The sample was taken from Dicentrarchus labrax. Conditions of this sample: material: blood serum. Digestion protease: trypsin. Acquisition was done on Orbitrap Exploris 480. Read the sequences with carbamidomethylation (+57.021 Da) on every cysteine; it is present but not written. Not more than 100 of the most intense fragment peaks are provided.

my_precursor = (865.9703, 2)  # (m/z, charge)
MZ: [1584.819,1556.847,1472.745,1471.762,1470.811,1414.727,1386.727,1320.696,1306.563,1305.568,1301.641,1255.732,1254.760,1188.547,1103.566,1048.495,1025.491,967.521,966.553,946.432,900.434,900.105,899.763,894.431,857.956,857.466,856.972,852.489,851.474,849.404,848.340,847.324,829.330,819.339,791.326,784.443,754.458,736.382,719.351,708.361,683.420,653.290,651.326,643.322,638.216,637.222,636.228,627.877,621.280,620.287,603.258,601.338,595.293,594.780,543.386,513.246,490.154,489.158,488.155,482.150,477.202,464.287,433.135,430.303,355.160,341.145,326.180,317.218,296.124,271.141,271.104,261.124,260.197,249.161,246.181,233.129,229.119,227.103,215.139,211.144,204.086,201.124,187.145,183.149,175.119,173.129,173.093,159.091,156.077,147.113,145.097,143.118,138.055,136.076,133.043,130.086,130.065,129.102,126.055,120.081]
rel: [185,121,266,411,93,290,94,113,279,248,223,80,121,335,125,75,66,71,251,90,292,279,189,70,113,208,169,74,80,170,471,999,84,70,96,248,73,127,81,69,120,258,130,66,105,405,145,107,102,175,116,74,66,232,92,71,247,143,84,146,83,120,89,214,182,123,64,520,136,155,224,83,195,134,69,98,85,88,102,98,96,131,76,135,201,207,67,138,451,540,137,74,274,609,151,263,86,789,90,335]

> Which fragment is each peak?
147.113 (y1 +K) | 260.197 (y2 +L) | 317.218 (y3 +G) | 430.303 (y4 +L) | 543.386 (y5 +I) | 1254.760 (y11) | 627.877 (y11^2+) | 1470.811 (y13 +SE) | 784.443 (y14^2+ +P) | 261.124 (b2 +YP) | 477.202 (b4 +SE) | 946.432 (b8) | 1188.547 (b10 +IE) | 594.780 (b10^2+) | 1301.641 (b11 +I) | 651.326 (b11^2+) | 1414.727 (b12 +L) | 1471.762 (b13 +G) | 736.382 (b13^2+) | 1584.819 (b14 +L) | 129.102 (y1-18) | 130.086 (y1-17) | 233.129 (a2) | 1386.727 (a12) | 856.972 (parent-18^2+) | 857.466 (parent-17^2+) | 136.076 (Y immonium)

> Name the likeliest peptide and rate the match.
  YPSEPTRDIEILGLK: 0.99

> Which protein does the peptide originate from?
Vitellogenin domain-containing protein (pum2, A0A8C4GTF6), residues 2895 to 2909.

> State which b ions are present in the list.
b2, b4, b8, b10, b11, b12, b13 and b14.

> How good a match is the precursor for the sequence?
The theoretical value, m/z 865.9698, yields a relative error of +0.6 ppm.

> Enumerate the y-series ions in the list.
y1, y2, y3, y4, y5, y11, y13 and y14.